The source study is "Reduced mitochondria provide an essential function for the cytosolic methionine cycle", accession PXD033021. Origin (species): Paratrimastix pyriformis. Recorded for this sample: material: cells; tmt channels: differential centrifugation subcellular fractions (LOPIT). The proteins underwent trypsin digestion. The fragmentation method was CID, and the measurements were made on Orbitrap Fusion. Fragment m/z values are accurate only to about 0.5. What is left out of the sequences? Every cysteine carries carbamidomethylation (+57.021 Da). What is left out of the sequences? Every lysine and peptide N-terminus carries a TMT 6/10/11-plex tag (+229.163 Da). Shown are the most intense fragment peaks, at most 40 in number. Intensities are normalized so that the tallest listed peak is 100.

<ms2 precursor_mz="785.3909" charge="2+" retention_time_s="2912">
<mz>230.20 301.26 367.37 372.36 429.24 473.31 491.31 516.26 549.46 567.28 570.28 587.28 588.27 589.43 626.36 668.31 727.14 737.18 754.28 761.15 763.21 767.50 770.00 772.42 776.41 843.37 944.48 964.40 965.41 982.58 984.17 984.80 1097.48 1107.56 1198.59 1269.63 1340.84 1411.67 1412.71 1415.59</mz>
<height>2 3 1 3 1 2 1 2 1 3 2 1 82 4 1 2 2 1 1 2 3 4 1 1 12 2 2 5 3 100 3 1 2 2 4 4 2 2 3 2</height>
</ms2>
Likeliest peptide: AATDPSATYSNSR
Conf.: 99%
Competing matches: none
Mods: only the fixed ones
Molecular formula: C62[13C]4H105N18[15N]O25
Precursor mass error: +2.5 ppm
Matched intensity: 83%
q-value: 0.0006
Order not shown by the fragments: P5-S6, A7-T8, S10-R13
Peak labels: 626.36 y5, 982.58 y9, 1198.59 y11, 1269.63 y12, 301.26 b1, 372.36 b2, 473.31 b3, 588.27 b4, 772.42 b6, 944.48 b8, 1107.56 b9, 964.40 y9-H2O, 570.28 b4-H2O, 668.31 b5-NH3, 776.41 parent-H2O++, 589.43 b4 iso1